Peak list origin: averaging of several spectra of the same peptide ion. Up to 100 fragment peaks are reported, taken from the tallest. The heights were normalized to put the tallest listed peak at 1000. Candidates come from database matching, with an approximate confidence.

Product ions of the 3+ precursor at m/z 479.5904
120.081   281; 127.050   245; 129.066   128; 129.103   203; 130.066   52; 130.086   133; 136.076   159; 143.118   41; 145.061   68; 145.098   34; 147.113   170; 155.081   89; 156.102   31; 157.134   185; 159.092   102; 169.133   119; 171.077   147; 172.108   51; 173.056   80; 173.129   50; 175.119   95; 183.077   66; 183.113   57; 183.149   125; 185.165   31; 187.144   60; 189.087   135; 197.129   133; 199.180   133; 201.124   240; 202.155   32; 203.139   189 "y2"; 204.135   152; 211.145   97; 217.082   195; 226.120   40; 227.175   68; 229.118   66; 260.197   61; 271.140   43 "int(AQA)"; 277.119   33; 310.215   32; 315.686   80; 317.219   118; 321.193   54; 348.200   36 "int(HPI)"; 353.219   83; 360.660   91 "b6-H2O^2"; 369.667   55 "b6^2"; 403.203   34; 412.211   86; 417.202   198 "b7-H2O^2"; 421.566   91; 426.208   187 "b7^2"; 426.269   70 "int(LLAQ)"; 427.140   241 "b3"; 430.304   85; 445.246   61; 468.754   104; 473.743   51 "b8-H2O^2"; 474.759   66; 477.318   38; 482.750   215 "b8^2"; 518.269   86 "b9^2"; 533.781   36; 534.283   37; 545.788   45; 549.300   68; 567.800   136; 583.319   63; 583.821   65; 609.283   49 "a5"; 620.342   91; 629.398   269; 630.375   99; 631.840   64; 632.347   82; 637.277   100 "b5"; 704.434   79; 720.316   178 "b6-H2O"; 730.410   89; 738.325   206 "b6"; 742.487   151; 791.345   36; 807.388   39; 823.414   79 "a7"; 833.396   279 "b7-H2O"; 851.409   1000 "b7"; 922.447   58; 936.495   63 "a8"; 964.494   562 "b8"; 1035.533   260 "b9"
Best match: C(cam)EHPITLLAQALA
ID confidence: 99%
Also possible: none close
Modifications: carbamidomethylation on C1
Calculated monoisotopic mass: 1435.7493 Da
Cleavages seen: 7 of 12
Source protein: Anaerobic glycerol-3-phosphate dehydrogenase subunit C (glpC, P0A996)
Location: 384-396
Organism: Escherichia coli
Stretches of unproven order: C1-H3, P4-I5, Q10-A11, L12-A13

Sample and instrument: Organism(s): Escherichia coli. Dissociation method: HCD.